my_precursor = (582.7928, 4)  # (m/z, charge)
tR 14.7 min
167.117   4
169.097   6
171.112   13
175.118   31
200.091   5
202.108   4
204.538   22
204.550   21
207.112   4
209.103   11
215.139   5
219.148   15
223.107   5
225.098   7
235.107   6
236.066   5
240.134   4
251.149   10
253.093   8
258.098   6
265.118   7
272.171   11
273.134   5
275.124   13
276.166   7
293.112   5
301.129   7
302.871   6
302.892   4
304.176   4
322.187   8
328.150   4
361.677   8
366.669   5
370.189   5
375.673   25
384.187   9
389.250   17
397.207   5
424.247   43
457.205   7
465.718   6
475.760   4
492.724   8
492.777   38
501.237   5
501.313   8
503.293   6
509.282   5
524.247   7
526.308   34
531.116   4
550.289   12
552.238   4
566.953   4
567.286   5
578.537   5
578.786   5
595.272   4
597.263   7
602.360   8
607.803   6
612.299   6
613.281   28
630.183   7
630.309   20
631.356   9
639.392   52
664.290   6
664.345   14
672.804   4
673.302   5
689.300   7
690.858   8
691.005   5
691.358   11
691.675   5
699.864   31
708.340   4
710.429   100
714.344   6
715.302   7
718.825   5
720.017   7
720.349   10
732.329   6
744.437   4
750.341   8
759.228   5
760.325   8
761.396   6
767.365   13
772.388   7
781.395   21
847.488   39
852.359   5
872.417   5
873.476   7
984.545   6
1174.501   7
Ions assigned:
175.118: y1 +R
276.166: y2 +T
389.250: y3 +L
526.308: y4 +H
639.392: y5 +L
710.429: y6 +A
847.488: y7 +H
424.247: y7++
984.545: y8 +H
492.777: y8++
550.289: y9++ +D
607.803: y10++ +D
664.345: y11++ +L
699.864: y12++ +A
781.395: y13++ +Y
566.953: y14+++ +H
691.005: y18+++
720.017: y19+++ +S
171.112: b1 +(+42.01)-K
630.309: b6
767.365: b7 +H
384.187: b7++
465.718: b8++ +Y
501.237: b9++ +A
672.804: b12++ +LDD
509.282: y4-NH3
690.858: y12-H2O++
772.388: y13-H2O++
240.134: b2-H2O
397.207: b4-NH3
612.299: b6-H2O
613.281: b6-NH3
750.341: b7-NH3
375.673: b7-NH3++
457.205: b8-NH3++
492.724: b9-NH3++
664.290: b12-NH3++
732.329: b13-H2O++
578.537: parent-NH3++++
207.112: int(YA-CO)
209.103: int(HA)
215.139: int(LT)
225.098: int(DH-CO)
235.107: int(YA)
251.149: int(LH)
253.093: int(DH)
273.134: int(HY-CO)
275.124: int(HH)
301.129: int(HY)
322.187: int(HAL)
567.286: y14+++ isotope
578.786: parent-NH3++++ isotope
673.302: b12++ isotope
691.358: y12-H2O++ isotope
720.349: y19+++ isotope
What it could be:
1) (+42.01)-KSGVTDHYALDDHHALHLTR - strong, 90%
PTMs: acetylation on the N-terminus
Error: +0.6 ppm
Intensity explained: 72%
Bonds covered: 16 of 19
Protein's organism: Mus musculus
Precursor neutral mass: 2327.142 Da

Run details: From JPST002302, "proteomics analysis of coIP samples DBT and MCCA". organism=Mus musculus. The sample: genotype: wild type; treatment: anti-MCCA antibody pull-down. For digestion, trypsin was used. The spectra come from Q Exactive, and fragmentation was by HCD.